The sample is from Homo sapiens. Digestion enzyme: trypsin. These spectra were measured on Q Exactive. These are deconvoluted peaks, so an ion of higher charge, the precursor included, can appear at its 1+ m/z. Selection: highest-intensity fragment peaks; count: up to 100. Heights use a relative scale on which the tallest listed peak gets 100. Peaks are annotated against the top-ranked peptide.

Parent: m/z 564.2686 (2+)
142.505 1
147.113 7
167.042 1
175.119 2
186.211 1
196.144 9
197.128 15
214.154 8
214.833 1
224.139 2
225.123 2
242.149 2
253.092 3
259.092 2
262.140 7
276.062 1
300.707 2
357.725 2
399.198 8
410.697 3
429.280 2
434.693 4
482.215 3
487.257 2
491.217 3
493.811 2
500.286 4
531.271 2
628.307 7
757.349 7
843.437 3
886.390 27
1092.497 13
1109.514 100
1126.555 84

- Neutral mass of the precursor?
  The expression (m/z − 1.00728) × 2 evaluates to 1126.523 Da.

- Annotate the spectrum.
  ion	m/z
y1	147.11
y2	262.14
y3	399.20
y5	628.31
y6	757.35
y7	886.39
b2	242.15
b8 2+	491.22
y7-H2O 2+	434.69
b2-H2O	224.14
b2-NH3	225.12
b8-H2O 2+	482.22
a2	214.15

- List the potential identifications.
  {"QLEETQHDK": "99%"}

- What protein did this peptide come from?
  Liprin-alpha-1 (PPFIA1, Q13136), residues 489 to 497.

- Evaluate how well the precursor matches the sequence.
  The calculated m/z comes out at 564.2700, for an error of -2.5 ppm.

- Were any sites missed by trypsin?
  Missed sites: 0.

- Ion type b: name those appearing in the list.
  b2 and b8.